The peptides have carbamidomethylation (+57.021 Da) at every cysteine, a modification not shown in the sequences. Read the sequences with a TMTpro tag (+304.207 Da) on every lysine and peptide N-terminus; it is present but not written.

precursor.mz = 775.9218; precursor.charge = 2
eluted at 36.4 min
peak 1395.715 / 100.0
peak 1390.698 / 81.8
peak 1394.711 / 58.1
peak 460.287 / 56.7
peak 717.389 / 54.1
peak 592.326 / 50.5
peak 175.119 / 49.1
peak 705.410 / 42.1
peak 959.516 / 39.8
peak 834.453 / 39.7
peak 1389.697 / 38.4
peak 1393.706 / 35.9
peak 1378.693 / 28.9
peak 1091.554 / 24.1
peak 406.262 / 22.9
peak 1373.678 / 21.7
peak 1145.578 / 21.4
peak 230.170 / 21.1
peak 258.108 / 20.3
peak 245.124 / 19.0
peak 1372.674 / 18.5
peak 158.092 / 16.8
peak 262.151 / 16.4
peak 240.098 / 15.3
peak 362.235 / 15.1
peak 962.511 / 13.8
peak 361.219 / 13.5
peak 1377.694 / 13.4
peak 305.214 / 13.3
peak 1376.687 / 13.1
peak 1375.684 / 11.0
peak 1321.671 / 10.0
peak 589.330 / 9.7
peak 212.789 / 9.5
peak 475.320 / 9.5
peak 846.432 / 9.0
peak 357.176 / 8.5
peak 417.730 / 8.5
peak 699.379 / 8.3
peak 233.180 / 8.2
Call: TGELEQEVVSR (prob. 99%)
Elemental formula: C59[13C]7H112N16[15N]2O24; Mass error: +1.2 ppm; Bond coverage: 9 of 10; Protein: Drebrin-like protein (Dbnl, Q9JHL4); Location: 240-250; Organism: Rattus norvegicus
Peak labels: 175.12 y1; 262.15 y2; 361.22 y3; 460.29 y4; 589.33 y5; 717.39 y6; 846.43 y7; 959.52 y8; 1145.58 y10; 406.26 b1; 592.33 b3; 705.41 b4; 834.45 b5; 962.51 b6; 1091.55 b7; 158.09 y1-NH3; 245.12 y2-NH3; 699.38 y6-H2O; 240.10 EQ-H2O internal; 258.11 EQ internal; 357.18 QEV internal; 305.21 cleaved tag

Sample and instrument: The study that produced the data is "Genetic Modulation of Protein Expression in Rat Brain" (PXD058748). Sample source (organism): Rattus norvegicus. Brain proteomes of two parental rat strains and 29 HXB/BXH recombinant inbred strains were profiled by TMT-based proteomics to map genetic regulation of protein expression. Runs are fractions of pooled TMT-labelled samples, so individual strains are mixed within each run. Peptides were generated by digestion with trypsin. Fragmentation was carried out by HCD, with Orbitrap Fusion as the instrument.